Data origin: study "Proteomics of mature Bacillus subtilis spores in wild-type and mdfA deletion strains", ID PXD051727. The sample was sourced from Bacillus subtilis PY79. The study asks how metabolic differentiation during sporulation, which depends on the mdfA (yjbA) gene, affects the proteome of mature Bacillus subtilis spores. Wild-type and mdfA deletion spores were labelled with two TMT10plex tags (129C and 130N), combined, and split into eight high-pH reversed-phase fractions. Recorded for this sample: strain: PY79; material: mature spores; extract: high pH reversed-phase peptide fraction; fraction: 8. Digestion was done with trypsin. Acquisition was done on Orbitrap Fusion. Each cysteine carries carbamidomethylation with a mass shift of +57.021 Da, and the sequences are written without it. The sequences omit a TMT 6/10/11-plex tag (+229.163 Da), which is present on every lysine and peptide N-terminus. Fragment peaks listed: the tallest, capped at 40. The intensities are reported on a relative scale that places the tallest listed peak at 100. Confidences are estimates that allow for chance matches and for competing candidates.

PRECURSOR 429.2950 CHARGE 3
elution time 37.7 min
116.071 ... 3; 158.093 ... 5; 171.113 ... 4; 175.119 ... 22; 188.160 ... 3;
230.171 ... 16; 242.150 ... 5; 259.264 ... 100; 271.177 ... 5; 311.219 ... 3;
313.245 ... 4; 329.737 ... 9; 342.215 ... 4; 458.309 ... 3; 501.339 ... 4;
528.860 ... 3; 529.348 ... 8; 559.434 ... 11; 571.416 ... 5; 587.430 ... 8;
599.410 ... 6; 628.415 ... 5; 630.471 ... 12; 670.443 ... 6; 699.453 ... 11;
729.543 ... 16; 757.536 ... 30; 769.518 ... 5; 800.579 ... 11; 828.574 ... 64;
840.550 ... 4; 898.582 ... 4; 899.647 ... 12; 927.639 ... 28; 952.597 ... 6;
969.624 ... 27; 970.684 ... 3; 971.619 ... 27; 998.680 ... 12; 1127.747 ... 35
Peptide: KAVAVALR
Probability: 99%
Elemental formula: C53[13C]8H110N14[15N]2O13
Calculated mass: 1284.8647 Da
Cleavages seen: 7 of 7
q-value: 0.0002
Protein's organism: Bacillus subtilis
Assigned peaks:
  175.12 y1
  458.31 y4
  529.35 y5
  628.42 y6
  699.45 y7
  587.43 b1
  329.74 b2++
  757.54 b3
  828.57 b4
  927.64 b5
  998.68 b6
  158.09 y1-NH3
  271.18 y2-NH3
  342.22 y3-NH3
  559.43 a1
  630.47 a2
  729.54 a3
  800.58 a4
  899.65 a5
  970.68 a6
  171.11 AV internal
  242.15 AVA internal
  230.17 cleaved tag